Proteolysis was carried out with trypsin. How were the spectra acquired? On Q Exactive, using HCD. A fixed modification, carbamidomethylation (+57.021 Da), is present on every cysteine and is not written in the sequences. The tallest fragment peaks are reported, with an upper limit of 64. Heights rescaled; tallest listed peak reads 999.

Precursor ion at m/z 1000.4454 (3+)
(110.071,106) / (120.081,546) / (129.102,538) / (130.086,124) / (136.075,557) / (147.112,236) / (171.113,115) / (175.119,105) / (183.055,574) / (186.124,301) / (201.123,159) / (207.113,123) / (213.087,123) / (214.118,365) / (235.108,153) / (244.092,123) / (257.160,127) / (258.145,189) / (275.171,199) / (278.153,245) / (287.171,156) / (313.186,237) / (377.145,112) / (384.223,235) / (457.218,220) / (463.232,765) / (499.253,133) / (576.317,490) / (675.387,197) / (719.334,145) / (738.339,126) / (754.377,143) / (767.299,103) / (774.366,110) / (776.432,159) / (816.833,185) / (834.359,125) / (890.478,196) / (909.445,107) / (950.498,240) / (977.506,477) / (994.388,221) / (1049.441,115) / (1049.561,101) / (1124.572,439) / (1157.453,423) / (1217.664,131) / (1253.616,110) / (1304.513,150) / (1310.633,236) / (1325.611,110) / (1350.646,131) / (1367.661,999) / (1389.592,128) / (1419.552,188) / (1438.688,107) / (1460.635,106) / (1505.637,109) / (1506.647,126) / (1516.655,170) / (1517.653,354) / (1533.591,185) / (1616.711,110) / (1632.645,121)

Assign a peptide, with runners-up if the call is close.
KASPDGYDCYFDNVGGEFSNTVIGQMK
Reliability: firm, 99%

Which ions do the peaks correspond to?
  1367.661 y13
  463.232 y4
  136.075 Imm-Y
  120.081 Imm-F
  129.102 y1-H2O
  576.317 y5
  977.506 y9
  1124.572 y10
  1157.453 b10
  214.118 internal NV
  186.124 internal NV-CO
  278.153 y2
  1310.633 y12
  147.112 y1
  384.223 b4
  994.388 b9
  675.387 y6
  890.478 y8
  1419.552 b12
  816.833 b14++
  1533.591 b13
  201.123 internal TV
  776.432 y7
  287.171 b3
  235.108 internal FS
  1304.513 b11
  719.334 b7
  499.253 b5
  834.359 b8
  130.086 y1-NH3
  244.092 internal GGE
  213.087 internal PD
  207.113 internal FS-CO
  171.113 internal IG
  377.145 internal FDN
  1253.616 y11
  767.299 b13++

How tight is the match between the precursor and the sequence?
Calculated m/z: 1000.4444; error: +1.0 ppm.

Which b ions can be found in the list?
b3, b4, b5, b7, b8, b9, b10, b11, b12, b13 and b14.

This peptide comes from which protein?
Prostaglandin reductase 1 (PTGR1, Q14914), residues 205 to 231.